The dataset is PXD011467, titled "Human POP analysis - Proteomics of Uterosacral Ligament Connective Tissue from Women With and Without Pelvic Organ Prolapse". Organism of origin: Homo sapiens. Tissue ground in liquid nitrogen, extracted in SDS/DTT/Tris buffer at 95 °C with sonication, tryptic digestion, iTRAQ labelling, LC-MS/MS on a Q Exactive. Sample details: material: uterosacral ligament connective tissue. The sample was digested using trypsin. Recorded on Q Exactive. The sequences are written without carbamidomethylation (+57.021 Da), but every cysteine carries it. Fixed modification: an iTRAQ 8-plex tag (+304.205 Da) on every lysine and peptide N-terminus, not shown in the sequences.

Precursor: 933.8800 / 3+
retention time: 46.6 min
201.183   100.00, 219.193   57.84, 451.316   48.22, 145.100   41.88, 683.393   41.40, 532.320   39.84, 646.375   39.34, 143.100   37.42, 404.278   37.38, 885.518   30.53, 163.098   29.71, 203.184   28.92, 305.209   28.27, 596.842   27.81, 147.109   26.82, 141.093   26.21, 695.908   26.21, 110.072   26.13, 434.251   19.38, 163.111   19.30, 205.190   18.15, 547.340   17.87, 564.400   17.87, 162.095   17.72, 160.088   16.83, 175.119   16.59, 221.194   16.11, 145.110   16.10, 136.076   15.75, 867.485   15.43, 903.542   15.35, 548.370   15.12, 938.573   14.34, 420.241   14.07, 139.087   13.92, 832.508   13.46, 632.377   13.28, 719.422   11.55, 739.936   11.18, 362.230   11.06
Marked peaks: y1 451.316 | y2 564.400 | y6 938.573 | b1 362.230 | b5++ 532.320 | b6++ 596.842 | b7++ 646.375 | b8++ 695.908 | tag ion 305.209
Peptide call: GGKPDEVVVDGTVSSTVLK
Certainty: 90%
Modified residues: only the fixed ones | Theoretical neutral mass: 2798.6158 Da | Precursor error: +0.9 ppm | Bond coverage: 8 of 18 | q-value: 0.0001 | From protein: Collagen alpha-1(XIV) chain (COL14A1, Q05707) | Observed mass: 2798.618 Da